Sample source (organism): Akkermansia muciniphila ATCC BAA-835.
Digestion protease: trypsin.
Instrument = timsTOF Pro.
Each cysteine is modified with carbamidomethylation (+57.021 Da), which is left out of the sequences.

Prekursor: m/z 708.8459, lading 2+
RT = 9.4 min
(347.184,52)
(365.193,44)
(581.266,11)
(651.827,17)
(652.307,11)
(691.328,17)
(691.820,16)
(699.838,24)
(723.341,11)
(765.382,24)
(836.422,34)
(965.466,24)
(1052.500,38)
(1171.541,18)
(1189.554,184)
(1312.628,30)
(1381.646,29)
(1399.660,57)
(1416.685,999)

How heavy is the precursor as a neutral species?
1415.677 Da, where the mass equals 2 times (m/z − 1.00728).

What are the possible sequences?
NLHSEAAYEQVR
Confidence: 0.99

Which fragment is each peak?
m/z 1416.685: precursor
m/z 1189.554: y(10)
m/z 347.184: b(3)-H2O
m/z 365.193: b(3)
m/z 1052.500: y(9)
m/z 836.422: y(7)
m/z 765.382: y(6)
m/z 965.466: y(8)
m/z 699.838: precursor-H2O²⁺
m/z 1171.541: y(10)-H2O
m/z 651.827: y(11)²⁺
m/z 652.307: b(6)
m/z 581.266: b(5)
m/z 723.341: b(7)

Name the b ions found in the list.
b3, b5, b6 and b7.

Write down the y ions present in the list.
y6, y7, y8, y9, y10 and y11.

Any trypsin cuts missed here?
No, none.